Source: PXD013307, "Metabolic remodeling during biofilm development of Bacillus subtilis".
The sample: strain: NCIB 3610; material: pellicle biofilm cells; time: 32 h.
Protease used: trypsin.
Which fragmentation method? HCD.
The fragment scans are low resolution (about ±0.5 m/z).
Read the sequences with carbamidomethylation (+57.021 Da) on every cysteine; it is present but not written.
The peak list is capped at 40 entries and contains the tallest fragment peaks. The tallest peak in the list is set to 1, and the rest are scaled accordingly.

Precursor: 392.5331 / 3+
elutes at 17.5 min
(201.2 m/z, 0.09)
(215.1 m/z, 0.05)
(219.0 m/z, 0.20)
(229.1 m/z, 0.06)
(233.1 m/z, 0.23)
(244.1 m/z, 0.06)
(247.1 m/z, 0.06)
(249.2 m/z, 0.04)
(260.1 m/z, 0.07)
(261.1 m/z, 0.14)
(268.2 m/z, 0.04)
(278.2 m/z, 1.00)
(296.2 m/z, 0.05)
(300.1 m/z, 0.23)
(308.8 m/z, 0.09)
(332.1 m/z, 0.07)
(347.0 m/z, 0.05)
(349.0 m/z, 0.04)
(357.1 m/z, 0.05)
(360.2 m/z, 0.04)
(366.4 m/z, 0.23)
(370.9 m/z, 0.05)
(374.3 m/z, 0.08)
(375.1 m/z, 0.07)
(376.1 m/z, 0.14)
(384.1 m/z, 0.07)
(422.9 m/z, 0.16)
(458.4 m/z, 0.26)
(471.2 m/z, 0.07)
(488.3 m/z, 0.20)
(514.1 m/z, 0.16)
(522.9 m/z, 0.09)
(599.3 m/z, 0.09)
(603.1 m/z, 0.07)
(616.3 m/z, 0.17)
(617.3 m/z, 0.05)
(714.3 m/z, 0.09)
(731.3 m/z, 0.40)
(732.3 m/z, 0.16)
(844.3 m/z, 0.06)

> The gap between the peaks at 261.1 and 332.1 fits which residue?
gap=71.0; residue=alanine (A); residue mass=71.0

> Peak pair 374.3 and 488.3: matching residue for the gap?
That is a gap of 114.0, so it matches asparagine (N) (residue mass 114.0).

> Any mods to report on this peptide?
No, there is none to report.

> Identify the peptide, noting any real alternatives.
MEAIDQNARK (0.99)

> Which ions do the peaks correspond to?
  374.3 y3
  488.3 y4
  616.3 y5
  308.8 y5++
  731.3 y6
  366.4 y6++
  844.3 y7
  422.9 y7++
  458.4 y8++
  522.9 y9++
  349.0 y9+++
  261.1 b2
  332.1 b3
  471.2 y4-NH3
  599.3 y5-NH3
  714.3 y6-NH3
  233.1 a2
  617.3 y5 M+1
  732.3 y6 M+1

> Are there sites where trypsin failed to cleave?
missed=1; after R9.

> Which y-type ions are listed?
y3, y4, y5, y6, y7, y8 and y9.

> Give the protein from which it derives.
Cystathionine gamma-lyase (mccB, O05394), residues 249 to 258.

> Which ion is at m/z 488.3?
The peak at m/z 488.3 is the ion y4, which here means the last 4 residues (NARK), charge 1+.